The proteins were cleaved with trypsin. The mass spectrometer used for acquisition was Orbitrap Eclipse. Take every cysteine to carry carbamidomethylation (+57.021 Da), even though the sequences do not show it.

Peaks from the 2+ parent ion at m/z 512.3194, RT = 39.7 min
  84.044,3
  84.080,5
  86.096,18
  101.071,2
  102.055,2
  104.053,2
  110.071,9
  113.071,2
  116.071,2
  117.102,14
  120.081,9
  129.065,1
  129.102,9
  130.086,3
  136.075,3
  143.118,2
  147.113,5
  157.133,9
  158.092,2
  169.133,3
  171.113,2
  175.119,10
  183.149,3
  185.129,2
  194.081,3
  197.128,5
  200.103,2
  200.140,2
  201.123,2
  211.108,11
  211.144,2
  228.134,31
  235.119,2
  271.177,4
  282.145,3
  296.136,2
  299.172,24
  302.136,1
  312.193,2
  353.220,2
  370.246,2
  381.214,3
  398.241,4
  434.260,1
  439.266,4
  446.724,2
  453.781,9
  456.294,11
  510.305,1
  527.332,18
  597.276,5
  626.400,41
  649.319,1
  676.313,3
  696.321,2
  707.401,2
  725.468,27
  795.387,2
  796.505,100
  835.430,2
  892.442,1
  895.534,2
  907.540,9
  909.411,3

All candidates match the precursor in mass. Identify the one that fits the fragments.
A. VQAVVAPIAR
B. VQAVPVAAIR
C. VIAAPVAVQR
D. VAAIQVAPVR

A fits best.

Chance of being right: 99%
Interpreted peaks: 84.044 immonium Q-NH3, 86.096 immonium L/I, 101.071 immonium Q, 143.118 AV-CO internal, 157.133 IA-CO internal, 158.092 y1-NH3+, 171.113 AV internal, 175.119 y1+, 183.149 PI-CO internal, 185.129 IA internal, 200.103 QA internal, 200.140 a2+, 211.108 b2-NH3+, 211.144 PI internal, 228.134 b2+, 271.177 a3+, 282.145 b3-NH3+, 299.172 b3+, 353.220 APIA internal, 370.246 a4+, 381.214 b4-NH3+, 398.241 b4+, 439.266 y4-NH3+, 456.294 y4+, 510.305 y5-NH3+, 527.332 y5+, 626.400 y6+, 725.468 y7+, 796.505 y8+, 907.540 y9-NH3+